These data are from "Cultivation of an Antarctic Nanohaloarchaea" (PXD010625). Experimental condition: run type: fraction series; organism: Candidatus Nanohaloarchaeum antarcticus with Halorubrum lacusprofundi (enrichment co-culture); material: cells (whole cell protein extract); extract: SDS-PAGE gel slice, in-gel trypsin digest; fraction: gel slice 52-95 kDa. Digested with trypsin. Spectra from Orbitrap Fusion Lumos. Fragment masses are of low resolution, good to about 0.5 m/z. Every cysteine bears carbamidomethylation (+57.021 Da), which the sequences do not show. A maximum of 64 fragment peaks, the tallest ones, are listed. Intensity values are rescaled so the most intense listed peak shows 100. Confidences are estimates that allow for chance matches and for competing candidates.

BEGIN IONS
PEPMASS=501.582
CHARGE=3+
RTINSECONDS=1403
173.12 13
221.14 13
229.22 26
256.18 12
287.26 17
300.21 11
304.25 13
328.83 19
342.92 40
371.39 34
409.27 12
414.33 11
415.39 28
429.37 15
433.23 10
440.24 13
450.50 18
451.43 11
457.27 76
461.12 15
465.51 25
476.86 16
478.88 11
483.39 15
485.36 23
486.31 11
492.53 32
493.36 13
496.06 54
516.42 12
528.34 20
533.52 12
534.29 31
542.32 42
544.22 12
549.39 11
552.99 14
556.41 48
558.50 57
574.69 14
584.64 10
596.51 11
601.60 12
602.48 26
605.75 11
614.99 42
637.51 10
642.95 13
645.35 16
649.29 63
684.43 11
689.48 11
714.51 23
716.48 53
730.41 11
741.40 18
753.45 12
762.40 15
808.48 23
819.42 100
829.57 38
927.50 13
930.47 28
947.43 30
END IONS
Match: RYHVQGLDTEER
Conf.: confident
Not ruled out: -
Calculated mass: 1501.7274 Da
Bond coverage: 8 of 11
Precursor neutral mass: 1501.724 Da
Residues whose order the peaks leave open: R1-H3, E11-R12
Fragment assignments: b3(2+) at 229.22; y2 at 304.25; b5(2+) at 342.92; b6(2+) at 371.39; y3 at 433.23; b3-NH3 at 440.24; b3 at 457.27; b8(2+) at 485.36; a4 at 528.34; y4 at 534.29; b4 at 556.41; y5 at 649.29; b5 at 684.43; b6 at 741.40; y6 at 762.40; y7 at 819.42; y8-NH3 at 930.47; y8 at 947.43